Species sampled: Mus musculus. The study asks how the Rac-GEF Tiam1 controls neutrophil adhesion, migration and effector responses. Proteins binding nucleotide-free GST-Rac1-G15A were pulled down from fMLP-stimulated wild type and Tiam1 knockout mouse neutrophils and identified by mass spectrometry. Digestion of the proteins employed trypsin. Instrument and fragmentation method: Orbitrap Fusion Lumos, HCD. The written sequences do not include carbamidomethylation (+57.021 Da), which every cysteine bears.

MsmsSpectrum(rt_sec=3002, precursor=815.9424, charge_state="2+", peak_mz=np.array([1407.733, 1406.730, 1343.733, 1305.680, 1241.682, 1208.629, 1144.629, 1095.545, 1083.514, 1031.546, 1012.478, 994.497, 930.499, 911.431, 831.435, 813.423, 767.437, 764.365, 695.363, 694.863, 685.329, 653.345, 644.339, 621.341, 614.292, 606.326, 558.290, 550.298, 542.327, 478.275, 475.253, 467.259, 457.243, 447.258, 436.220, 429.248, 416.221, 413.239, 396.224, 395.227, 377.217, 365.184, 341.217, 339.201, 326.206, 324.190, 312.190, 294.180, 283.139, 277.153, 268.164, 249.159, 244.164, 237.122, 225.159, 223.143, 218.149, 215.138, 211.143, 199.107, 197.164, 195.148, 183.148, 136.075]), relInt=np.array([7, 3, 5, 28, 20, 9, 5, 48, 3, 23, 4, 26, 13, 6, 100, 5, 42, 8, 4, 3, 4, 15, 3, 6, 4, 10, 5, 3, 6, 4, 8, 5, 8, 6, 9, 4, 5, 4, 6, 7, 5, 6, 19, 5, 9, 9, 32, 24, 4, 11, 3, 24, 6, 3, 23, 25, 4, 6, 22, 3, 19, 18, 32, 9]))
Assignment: no peptide assigned